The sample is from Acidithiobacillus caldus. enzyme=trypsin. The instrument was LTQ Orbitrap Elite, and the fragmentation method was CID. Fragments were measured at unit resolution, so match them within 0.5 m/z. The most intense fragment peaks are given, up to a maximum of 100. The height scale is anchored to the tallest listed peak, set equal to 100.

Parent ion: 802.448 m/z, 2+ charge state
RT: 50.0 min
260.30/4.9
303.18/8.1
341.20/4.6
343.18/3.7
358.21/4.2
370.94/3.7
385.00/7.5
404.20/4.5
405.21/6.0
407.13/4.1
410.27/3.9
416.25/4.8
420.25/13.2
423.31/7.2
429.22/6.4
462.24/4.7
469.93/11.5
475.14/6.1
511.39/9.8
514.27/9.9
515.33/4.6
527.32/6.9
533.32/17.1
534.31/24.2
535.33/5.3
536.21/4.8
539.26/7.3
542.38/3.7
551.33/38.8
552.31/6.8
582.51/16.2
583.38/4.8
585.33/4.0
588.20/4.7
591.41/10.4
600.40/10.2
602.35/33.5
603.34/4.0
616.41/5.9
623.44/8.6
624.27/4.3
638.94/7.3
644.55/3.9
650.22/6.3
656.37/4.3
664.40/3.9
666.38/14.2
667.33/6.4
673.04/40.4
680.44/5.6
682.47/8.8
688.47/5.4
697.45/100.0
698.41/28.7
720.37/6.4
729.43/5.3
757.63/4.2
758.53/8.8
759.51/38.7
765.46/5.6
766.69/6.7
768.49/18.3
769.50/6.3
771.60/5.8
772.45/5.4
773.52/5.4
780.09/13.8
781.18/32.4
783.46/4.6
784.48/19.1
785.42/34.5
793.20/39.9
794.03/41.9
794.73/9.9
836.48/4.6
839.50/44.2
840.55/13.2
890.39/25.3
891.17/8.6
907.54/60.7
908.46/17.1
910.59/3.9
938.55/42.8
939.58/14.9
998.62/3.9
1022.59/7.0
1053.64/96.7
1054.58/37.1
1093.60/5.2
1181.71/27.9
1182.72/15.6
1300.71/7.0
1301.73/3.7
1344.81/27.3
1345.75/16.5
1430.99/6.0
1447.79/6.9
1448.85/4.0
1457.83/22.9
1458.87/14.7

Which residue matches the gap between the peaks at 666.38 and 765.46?
Observed 99.08, residue mass 99.07, matched to valine (V).

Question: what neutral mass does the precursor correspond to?
1602.881 Da, from (m/z − 1.00728) × 2.

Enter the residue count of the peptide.
The peptide has 14 residues.

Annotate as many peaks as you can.
y2 260.30; y3-18 405.21; b8(2+) 420.25; y3 423.31; b9(2+) 469.93; b4 511.39; y4-18 533.32; y4-17 534.31; y4-17+i 535.33; y4 551.33; y4+i 552.31; b5 582.51; b5+i 583.38; b11(2+) 591.41; y5 666.38; y5+i 667.33; b12(2+) 673.04; b6-17 680.44; b6 697.45; b6+i 698.41; y6 765.46; b7 768.49; b7+i 769.50; precursor-18(2+) 793.20; y7 836.48; b8 839.50; b8+i 840.55; y8 907.54; y8+i 908.46; a9 910.59; b9 938.55; b9+i 939.58; y9 1022.59; b10 1053.64; b10+i 1054.58; y10 1093.60; b11 1181.71; b11+i 1182.72; b12 1344.81; b12+i 1345.75; y13 1447.79; y13+i 1448.85; b13 1457.83; b13+i 1458.87

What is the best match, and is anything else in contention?
RQILADAAVDQYIK
Reliability: 99%

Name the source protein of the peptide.
peptidylprolyl isomerase (BAE30_05410, A0A1E7YXN6), residues 91 to 104 (not unique: other genes encoding it, 1).

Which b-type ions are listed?
b4, b5, b6, b7, b8, b9, b10, b11, b12 and b13.

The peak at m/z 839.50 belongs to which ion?
What appears at m/z 839.50 is b8, namely the first 8 residues (RQILADAA), charge 1+.

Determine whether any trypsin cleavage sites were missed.
n = 1; after R1.